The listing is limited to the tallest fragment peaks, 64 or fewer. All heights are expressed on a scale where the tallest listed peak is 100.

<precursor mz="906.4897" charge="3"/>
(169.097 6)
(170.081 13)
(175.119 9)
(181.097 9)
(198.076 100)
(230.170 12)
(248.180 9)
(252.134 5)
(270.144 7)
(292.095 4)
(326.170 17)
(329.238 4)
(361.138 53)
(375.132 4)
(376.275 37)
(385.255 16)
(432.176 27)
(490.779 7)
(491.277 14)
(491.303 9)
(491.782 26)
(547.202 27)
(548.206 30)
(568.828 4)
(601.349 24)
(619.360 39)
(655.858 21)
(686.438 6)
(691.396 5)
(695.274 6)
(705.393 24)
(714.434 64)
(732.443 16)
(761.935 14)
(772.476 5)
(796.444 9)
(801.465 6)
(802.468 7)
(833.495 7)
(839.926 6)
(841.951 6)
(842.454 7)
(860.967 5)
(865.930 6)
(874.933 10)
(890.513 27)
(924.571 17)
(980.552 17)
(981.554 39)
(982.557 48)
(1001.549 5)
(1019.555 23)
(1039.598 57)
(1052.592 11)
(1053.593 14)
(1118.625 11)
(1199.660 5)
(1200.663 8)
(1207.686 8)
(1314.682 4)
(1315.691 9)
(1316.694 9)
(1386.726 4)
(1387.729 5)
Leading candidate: [TMT6plex]-VSGQLPIDPATGSM[Oxidation]VEGTIQDK[TMT6plex] (0.99)
Error: +4.2 ppm
Cleavages seen: 14 of 21
Neutral mass: 2716.447 Da
Cleavage: one end was not made by the enzyme
Residues whose order the peaks leave open: S2-Q4, P6-I7, P9-A10, T11-M14
Assigned peaks: 230.170 -> cleaved tag, 252.134 -> int(PAT-H2O), 270.144 -> int(PAT), 292.095 -> int(GSM[Oxidation]), 326.170 -> int(PID), 329.238 -> b1, 376.275 -> y1, 491.303 -> y2, 601.349 -> b4, 619.360 -> y3, 686.438 -> a5, 714.434 -> b5, 732.443 -> y4, 833.495 -> y5, 839.926 -> y14++, 890.513 -> y6, 924.571 -> b7, 1001.549 -> y7-H2O, 1019.555 -> y7, 1039.598 -> b8, 1118.625 -> y8, 1207.686 -> b10

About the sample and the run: In terms of species, the sample is from Oceanidesulfovibrio marinus. Recorded for this sample: run type: fraction series; strain: CS1; material: cells. The peptides come from proteins digested with trypsin. Instrument used: Q Exactive Plus. Fragmentation used: HCD.